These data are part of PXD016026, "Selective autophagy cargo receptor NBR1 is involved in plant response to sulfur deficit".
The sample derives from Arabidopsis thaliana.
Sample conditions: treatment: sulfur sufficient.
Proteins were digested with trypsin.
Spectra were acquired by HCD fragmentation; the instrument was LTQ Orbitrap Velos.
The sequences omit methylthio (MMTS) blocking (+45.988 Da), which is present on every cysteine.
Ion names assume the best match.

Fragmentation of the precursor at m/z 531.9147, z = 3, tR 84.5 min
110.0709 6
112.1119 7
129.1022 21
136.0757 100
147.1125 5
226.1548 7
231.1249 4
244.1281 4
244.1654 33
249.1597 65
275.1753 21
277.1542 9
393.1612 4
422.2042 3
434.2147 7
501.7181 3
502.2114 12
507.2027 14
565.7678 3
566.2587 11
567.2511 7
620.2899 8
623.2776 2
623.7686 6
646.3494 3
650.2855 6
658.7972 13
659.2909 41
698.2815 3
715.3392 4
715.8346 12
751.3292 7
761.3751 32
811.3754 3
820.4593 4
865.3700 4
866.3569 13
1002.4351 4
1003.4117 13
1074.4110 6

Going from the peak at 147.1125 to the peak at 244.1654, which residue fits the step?
The peaks are 97.0529 apart, matching proline (P) with residue mass 97.0528.

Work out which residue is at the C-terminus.
Lysine (K)

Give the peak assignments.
[(147.1125, "y1 +K"), (244.1654, "y2 +P"), (393.1612, "y3 +C"), (507.2027, "y5 +GG"), (620.2899, "y6 +L"), (751.3292, "y7 +M"), (866.3569, "y8 +N[+0.9840]"), (1003.4117, "y9 +H"), (502.2114, "y9++"), (566.2587, "y10++ +K"), (623.7686, "y11++ +D"), (659.2909, "y12++ +A"), (715.8346, "y13++ +I"), (277.1542, "b2 +YI"), (422.2042, "b7++"), (129.1022, "y1-H2O"), (226.1548, "y2-H2O"), (650.2855, "y12-H2O++"), (249.1597, "a2"), (244.1281, "int(DK)"), (110.0709, "imm H"), (136.0757, "imm Y")]

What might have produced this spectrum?
1. YIADKHN[+0.9840]MLGGCPK | high